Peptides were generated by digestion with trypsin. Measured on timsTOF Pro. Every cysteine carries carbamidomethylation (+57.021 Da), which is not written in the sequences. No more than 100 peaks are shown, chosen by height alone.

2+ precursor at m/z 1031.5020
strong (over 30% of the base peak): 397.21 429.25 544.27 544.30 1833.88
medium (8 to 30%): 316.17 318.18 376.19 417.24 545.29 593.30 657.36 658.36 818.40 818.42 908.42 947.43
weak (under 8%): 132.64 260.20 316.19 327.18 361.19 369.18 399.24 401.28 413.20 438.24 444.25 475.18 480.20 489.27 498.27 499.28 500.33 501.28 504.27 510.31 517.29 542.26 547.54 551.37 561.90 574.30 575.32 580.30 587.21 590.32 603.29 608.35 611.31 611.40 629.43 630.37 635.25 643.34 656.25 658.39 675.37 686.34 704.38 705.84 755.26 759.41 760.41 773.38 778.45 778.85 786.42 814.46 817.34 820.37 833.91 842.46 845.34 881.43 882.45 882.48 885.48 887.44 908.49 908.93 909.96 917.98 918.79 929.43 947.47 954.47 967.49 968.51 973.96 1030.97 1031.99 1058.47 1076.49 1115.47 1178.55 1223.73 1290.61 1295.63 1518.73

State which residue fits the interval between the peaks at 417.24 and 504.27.
The spacing comes out at 87.03. That corresponds to serine (S), residue mass 87.03.

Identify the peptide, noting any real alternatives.
(+42.01)-SVPAFIDITEEDQASELR (near certain)

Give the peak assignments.
316.17: int PAF, 397.21: b4, 399.24: y3-H2O, 417.24: y3, 429.25: int PAFI, 489.27: int FIDI, 504.27: y4, 544.27: b5, 575.32: y5, 657.36: b6, 686.34: y6-NH3, 818.40: y7, 885.48: b8, 908.42: y16-H2O++, 929.43: y8-H2O, 947.43: y8, 968.51: b9-H2O, 1058.47: y9-H2O, 1076.49: y9, 1290.61: y11, 1518.73: y13, 1833.88: y16

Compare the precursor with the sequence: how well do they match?
That is an error of -0.4 ppm, since the calculated m/z is 1031.5024.

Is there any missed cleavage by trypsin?
None were missed.